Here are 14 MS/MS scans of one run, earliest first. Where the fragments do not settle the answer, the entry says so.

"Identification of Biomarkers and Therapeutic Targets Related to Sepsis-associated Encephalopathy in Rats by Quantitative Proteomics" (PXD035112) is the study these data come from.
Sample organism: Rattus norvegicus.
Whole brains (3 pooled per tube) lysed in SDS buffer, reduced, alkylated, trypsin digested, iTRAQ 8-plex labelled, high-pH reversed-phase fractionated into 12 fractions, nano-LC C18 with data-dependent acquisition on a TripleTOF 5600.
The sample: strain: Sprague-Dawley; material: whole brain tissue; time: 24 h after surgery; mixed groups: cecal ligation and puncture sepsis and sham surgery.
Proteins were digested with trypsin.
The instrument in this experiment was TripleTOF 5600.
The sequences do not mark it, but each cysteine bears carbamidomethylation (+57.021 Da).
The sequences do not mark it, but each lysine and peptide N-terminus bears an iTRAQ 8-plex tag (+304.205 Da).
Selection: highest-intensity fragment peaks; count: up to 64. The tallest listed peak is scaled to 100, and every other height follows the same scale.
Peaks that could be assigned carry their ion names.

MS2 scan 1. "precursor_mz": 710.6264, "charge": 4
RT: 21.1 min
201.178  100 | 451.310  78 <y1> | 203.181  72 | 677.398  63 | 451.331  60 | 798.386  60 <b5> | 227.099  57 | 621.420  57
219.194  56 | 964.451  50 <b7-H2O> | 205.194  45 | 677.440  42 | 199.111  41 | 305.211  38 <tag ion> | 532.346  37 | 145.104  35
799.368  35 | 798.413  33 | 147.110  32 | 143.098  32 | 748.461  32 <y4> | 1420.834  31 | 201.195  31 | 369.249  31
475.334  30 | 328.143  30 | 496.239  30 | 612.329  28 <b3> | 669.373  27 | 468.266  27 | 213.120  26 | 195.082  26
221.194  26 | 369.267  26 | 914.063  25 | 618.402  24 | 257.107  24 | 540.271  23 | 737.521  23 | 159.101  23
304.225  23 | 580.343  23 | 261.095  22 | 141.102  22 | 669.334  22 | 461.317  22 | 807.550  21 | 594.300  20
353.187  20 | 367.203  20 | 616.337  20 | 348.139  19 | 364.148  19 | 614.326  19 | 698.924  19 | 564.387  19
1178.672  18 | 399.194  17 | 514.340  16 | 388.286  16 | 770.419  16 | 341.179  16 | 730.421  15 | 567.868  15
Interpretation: YGSGEPSPVSETVVTPEAAPEK
ID confidence: 60%
Other possibilities: n/a

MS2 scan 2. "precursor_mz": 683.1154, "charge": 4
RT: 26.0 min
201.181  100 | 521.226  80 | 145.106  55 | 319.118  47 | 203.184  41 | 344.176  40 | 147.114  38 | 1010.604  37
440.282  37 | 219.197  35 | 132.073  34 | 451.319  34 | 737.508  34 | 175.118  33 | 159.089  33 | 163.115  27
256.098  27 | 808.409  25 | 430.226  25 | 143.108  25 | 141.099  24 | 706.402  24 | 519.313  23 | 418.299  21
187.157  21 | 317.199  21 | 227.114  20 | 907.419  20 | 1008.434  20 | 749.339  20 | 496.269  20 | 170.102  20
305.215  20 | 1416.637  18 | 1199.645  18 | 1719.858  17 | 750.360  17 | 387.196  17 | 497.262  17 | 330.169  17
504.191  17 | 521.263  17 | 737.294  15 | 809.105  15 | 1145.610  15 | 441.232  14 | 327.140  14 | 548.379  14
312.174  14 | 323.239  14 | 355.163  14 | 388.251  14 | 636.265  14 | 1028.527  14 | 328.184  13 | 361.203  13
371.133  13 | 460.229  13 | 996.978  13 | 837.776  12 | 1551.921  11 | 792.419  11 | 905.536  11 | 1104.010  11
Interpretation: unassigned

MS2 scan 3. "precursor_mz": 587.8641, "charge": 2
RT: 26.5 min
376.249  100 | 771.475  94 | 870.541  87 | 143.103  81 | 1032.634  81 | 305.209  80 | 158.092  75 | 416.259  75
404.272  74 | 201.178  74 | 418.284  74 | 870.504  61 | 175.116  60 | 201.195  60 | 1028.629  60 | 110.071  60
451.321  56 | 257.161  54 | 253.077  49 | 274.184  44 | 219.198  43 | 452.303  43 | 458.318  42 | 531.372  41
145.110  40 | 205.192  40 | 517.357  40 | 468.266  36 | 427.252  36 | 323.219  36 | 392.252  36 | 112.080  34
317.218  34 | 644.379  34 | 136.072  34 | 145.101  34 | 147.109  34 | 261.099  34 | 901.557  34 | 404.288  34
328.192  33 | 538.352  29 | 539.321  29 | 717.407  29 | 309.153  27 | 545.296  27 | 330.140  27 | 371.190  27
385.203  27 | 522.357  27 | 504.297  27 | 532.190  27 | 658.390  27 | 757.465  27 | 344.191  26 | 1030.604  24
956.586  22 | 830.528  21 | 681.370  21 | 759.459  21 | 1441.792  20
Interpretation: no reliable match

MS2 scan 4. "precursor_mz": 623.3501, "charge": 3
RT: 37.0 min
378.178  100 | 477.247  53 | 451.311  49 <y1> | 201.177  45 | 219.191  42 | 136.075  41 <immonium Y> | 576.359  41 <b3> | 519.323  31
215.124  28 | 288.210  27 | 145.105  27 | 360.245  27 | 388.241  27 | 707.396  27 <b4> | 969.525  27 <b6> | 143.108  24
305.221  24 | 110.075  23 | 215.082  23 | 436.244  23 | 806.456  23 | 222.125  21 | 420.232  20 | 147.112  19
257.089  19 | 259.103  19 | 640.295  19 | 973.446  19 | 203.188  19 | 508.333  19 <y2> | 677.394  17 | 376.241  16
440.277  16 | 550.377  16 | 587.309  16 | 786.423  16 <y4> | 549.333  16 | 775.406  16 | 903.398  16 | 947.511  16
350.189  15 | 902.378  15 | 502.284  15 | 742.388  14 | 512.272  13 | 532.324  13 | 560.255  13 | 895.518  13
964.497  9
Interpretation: TLGMVYIYDGK
ID confidence: 85%
Other possibilities: n/a
Precursor error: -4.8 ppm
Share of listed intensity explained: 19%
Order taken from the database: T1-G3, V5-Y6, Y8-D9

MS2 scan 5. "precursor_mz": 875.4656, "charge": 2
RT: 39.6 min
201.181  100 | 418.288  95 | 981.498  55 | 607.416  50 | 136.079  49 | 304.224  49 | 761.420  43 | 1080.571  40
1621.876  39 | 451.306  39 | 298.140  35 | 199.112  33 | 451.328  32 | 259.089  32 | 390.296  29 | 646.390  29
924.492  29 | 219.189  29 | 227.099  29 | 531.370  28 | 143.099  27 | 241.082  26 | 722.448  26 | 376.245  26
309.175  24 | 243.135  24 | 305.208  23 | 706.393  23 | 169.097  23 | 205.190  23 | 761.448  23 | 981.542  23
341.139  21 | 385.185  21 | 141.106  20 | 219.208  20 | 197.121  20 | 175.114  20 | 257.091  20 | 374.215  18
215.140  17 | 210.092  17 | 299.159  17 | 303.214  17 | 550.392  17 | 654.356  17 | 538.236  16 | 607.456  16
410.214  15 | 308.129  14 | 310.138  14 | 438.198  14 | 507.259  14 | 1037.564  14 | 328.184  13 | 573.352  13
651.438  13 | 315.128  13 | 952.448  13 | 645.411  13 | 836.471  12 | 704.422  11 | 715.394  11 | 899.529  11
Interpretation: no confident match

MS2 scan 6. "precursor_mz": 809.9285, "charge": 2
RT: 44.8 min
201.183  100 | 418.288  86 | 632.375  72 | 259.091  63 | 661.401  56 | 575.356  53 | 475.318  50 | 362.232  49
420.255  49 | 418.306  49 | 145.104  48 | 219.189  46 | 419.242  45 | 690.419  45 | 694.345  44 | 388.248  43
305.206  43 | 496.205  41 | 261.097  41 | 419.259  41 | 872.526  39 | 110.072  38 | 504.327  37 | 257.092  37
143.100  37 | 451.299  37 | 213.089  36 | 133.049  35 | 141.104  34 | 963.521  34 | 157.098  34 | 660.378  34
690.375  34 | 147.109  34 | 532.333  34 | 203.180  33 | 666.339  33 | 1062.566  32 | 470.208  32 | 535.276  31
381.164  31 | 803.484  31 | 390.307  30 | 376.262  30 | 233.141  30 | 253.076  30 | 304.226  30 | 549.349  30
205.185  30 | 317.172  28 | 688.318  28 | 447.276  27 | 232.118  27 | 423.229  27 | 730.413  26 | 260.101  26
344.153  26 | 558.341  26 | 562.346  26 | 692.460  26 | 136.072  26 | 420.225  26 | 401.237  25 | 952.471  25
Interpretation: not identified

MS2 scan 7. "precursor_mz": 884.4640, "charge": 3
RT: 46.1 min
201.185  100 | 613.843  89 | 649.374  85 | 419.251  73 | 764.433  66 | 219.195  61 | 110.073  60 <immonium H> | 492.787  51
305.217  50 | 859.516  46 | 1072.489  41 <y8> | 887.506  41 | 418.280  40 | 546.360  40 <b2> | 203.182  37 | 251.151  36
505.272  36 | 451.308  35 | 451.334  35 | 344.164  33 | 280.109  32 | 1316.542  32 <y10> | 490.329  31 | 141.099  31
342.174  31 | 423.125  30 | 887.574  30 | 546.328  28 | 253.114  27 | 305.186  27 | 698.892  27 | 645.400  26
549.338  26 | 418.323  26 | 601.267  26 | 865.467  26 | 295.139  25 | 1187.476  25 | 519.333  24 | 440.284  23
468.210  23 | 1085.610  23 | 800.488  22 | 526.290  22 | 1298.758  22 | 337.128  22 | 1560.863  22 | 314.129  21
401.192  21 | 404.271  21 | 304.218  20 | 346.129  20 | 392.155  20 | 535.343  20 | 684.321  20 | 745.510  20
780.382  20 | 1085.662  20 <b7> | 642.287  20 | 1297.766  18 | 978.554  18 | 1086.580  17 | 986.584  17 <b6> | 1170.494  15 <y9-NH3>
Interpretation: LQVNQVVIHEDFIQSCFDR
ID confidence: 35%
Other possibilities: n/a

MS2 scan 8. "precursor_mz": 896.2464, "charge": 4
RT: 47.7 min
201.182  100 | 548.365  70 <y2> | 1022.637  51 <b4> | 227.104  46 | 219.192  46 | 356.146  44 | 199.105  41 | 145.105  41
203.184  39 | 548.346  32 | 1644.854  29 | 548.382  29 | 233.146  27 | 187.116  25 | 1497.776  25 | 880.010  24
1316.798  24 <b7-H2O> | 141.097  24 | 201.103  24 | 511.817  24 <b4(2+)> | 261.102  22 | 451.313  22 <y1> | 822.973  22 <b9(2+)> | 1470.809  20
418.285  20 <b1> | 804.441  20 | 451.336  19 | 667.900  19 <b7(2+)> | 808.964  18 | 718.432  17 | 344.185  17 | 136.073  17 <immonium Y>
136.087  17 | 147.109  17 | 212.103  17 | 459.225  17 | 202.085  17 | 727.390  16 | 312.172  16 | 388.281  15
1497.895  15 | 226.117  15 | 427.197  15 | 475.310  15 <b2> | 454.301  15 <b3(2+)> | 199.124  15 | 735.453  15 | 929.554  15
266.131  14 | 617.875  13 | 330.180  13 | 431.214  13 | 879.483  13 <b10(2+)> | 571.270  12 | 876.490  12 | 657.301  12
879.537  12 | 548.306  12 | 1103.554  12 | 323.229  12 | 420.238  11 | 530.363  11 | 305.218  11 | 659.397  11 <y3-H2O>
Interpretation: LGKDPNTYFIVGTAMVYPEEAEPK
ID confidence: 90%
Other possibilities: n/a
Precursor error: +8.6 ppm
Share of listed intensity explained: 22%
Order taken from the database: P5-T7, Y8-F9, V11-E22

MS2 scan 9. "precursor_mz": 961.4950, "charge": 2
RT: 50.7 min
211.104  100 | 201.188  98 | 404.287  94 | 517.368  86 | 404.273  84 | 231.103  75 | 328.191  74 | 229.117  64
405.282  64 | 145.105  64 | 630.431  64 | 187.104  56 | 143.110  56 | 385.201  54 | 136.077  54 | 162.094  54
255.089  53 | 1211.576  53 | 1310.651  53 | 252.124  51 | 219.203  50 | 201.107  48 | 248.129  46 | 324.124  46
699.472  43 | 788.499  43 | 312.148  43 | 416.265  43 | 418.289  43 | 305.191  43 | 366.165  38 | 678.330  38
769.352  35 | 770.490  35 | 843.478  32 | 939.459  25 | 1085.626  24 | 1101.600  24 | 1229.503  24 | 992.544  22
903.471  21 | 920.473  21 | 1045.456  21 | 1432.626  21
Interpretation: no confident match

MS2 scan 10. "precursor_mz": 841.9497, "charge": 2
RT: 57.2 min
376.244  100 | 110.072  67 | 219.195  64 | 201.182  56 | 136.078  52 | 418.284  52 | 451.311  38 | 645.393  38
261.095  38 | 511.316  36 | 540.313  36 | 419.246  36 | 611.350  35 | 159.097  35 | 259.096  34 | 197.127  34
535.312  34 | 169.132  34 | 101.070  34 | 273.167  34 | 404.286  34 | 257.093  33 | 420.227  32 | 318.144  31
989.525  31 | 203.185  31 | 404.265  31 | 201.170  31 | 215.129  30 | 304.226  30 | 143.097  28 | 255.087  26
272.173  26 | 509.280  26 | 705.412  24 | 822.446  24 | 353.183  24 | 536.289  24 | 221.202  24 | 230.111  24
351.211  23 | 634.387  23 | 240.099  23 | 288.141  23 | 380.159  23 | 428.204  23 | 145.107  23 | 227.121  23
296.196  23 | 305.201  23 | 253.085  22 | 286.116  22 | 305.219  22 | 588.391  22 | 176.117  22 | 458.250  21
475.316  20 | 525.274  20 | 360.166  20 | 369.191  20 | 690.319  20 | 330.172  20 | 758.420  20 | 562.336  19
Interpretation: no confident match

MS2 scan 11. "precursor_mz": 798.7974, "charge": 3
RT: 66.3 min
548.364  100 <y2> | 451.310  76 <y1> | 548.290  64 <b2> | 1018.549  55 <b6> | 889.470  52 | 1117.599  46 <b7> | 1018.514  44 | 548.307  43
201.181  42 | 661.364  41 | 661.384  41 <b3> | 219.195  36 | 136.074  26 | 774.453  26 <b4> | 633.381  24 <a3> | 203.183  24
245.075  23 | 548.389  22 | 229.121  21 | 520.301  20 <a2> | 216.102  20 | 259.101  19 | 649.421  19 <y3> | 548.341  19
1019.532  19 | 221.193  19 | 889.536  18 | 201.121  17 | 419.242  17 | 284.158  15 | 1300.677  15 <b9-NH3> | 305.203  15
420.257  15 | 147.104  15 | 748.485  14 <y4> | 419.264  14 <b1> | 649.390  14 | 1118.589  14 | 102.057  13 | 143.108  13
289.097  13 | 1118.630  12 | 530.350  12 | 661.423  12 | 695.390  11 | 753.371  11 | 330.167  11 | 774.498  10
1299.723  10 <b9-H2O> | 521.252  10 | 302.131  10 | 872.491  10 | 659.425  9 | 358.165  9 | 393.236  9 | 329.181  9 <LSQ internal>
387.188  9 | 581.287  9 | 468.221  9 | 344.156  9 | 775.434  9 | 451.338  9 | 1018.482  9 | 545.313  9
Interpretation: NEILDEVISLSQVTPK as its M+1 isotope
ID confidence: 90%
Other possibilities: n/a
Share of listed intensity explained: 38%
Order taken from the database: D5-E6, I8-Q12

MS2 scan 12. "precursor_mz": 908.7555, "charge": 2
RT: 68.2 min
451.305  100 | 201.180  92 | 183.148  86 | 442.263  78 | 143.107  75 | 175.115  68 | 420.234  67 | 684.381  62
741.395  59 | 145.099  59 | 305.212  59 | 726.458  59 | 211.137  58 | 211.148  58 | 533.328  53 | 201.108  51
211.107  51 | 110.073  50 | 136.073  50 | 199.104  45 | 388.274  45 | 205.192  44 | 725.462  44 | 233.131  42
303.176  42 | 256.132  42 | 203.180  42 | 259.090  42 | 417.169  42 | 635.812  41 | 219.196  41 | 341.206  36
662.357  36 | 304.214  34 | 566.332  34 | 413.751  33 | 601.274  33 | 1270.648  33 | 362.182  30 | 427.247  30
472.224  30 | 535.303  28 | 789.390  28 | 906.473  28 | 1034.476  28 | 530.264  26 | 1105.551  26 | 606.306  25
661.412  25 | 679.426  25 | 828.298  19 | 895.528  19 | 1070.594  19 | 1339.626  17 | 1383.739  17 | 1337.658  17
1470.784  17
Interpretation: no peptide assigned

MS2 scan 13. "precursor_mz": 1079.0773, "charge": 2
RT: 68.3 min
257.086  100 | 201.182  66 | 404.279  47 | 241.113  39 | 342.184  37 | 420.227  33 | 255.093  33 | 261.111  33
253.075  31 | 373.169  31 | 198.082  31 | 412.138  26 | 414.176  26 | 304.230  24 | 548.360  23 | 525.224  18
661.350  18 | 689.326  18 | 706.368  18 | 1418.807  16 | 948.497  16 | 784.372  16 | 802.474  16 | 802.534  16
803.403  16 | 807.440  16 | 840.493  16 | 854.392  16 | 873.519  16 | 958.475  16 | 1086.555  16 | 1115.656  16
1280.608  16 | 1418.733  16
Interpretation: no reliable match

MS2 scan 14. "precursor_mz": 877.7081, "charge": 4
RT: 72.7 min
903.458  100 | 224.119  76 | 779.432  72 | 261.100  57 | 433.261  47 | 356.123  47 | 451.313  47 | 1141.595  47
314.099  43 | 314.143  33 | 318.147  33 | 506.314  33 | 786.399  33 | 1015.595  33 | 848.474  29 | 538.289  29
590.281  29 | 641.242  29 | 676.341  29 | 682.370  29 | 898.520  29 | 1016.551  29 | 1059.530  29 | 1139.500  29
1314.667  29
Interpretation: no peptide assigned